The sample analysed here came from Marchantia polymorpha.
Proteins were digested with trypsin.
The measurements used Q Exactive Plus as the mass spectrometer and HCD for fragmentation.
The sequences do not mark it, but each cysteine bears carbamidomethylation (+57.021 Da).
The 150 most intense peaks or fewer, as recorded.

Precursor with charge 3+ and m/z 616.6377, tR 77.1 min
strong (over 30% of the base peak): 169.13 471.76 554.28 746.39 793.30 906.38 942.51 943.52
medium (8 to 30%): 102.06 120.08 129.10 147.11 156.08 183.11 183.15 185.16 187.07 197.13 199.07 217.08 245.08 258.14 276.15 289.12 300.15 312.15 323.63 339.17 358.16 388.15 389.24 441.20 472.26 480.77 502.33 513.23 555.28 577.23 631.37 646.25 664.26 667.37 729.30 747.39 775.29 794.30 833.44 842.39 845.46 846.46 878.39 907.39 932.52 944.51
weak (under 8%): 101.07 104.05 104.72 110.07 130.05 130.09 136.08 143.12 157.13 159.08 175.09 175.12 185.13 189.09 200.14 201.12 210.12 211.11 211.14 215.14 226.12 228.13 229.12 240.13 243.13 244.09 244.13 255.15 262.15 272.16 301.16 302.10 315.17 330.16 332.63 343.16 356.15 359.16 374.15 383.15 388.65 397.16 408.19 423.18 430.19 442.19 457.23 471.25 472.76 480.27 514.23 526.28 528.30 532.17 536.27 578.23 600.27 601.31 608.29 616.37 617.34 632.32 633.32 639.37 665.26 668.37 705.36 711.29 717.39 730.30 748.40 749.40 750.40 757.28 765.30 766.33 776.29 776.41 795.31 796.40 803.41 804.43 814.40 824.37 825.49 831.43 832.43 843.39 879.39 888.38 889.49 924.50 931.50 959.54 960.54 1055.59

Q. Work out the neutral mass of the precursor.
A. 1846.891 Da. Working: subtract the proton mass 1.00728 from the m/z, then multiply by 3.

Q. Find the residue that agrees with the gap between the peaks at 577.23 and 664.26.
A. Gap 87.03: serine (S), residue mass 87.03.

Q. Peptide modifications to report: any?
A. Yes. Modification entry: oxidation on M5.

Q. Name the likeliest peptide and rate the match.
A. KDDAM[Oxidation]SELPVDELIEK (secure)

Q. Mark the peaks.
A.
| m/z | ion |
|---|---|
| 102.06 | immonium E |
| 104.05 | immonium M |
| 129.10 | y1-H2O |
| 130.09 | y1-NH3 |
| 147.11 | y1 |
| 159.08 | DA-CO internal |
| 169.13 | PV-CO internal |
| 183.15 | LP-CO internal |
| 187.07 | DA internal |
| 189.09 | SE-CO internal |
| 197.13 | PV internal |
| 199.07 | SE-H2O internal |
| 211.14 | LP internal |
| 215.14 | EL-CO internal |
| 217.08 | SE internal |
| 226.12 | b2-H2O |
| 243.13 | EL internal |
| 244.13 | b2 |
| 245.08 | DE internal |
| 258.14 | y2-H2O |
| 276.15 | y2 |
| 289.12 | b5²⁺ |
| 302.10 | DDA internal |
| 312.15 | PVD internal |
| 323.63 | b6-H2O²⁺ |
| 330.16 | SEL internal |
| 332.63 | b6²⁺ |
| 358.16 | DEL internal |
| 359.16 | b3 |
| 388.15 | b7-H2O²⁺ |
| 388.65 | b7-H2O²⁺ iso1 |
| 389.24 | y3 |
| 397.16 | b7²⁺ |
| 430.19 | b4 |
| 441.20 | PVDE internal |
| 457.23 | VDEL internal |
| 471.25 | DELI internal |
| 471.76 | y8²⁺ |
| 472.26 | y8²⁺ iso1 |
| 472.76 | y8²⁺ iso2 |
| 502.33 | y4 |
| 513.23 | b5-CH4SO |
| 528.30 | y9²⁺ |
| 554.28 | PVDEL internal |
| 555.28 | PVDEL internal iso1 |
| 577.23 | b5 |
| 578.23 | b5 iso1 |
| 631.37 | y5 |
| 646.25 | b6-H2O |
| 664.26 | b6 |
| 665.26 | b6 iso1 |
| 667.37 | PVDELI internal |
| 668.37 | PVDELI internal iso1 |
| 729.30 | b7-CH4SO |
| 730.30 | b7-CH4SO iso1 |
| 746.39 | y6 |
| 747.39 | y6 iso1 |
| 748.40 | y6 iso2 |
| 765.30 | a7 |
| 775.29 | b7-H2O |
| 793.30 | b7 |
| 794.30 | b7 iso1 |
| 795.31 | b7 iso2 |
| 842.39 | b15-H2O²⁺ |
| 845.46 | y7 |
| 846.46 | y7 iso1 |
| 878.39 | a8 |
| 879.39 | a8 iso1 |
| 888.38 | b8-H2O |
| 906.38 | b8 |
| 907.39 | b8 iso1 |
| 924.50 | y8-H2O |
| 942.51 | y8 |
| 943.52 | y8 iso1 |
| 944.51 | y8 iso2 |
| 1055.59 | y9 |

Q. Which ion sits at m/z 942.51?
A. The signal at m/z 942.51 is annotated y8: the last 8 residues (PVDELIEK), charge 1+.